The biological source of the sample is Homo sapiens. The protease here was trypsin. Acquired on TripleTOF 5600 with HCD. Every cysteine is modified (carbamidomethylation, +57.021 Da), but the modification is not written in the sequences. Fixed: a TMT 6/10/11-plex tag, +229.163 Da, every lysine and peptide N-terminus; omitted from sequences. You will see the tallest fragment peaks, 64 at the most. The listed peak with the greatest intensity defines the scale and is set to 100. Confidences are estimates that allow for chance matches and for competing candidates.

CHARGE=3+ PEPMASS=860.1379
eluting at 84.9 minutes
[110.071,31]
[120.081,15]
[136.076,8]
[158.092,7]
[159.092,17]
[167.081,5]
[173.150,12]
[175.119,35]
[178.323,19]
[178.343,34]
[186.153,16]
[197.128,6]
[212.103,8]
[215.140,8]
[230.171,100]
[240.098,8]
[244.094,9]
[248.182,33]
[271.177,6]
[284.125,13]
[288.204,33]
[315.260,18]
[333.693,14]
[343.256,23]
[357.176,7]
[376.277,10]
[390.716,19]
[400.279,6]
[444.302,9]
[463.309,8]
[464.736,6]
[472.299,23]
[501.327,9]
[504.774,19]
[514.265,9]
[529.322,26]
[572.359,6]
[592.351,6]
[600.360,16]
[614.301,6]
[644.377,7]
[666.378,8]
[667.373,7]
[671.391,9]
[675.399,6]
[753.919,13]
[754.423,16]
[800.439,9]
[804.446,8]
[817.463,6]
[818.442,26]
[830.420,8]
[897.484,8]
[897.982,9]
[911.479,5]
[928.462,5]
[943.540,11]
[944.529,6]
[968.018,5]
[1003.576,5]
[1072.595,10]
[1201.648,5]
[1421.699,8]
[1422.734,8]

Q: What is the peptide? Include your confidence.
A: LEQAEKGYEEWLLNEIR [0.99]

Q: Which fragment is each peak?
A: {"136.076": "Imm-Y", "158.092": "y1-NH3", "159.092": "Imm-W", "175.119": "y1", "230.171": "tag ion", "271.177": "y2-NH3", "288.204": "y2", "315.260": "a1", "343.256": "b1", "357.176": "internal LNE", "444.302": "a2", "472.299": "b2", "514.265": "y4-NH3", "572.359": "a3", "600.360": "b3", "644.377": "y5", "671.391": "b4", "753.919": "b9(2+)", "754.423": "b9(2+)+i", "800.439": "b5", "818.442": "b10(2+)", "911.479": "b11(2+)", "943.540": "y7", "968.018": "b12(2+)", "1072.595": "y8", "1421.699": "y11"}

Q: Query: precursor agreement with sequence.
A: Calculation gives m/z 860.1354, hence an error of +2.9 ppm.

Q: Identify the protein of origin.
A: Alpha-actinin-2 (ACTN2, P35609), residues 378 to 394 (not unique: other genes encoding it, 1).

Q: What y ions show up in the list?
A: y1, y2, y5, y7, y8 and y11.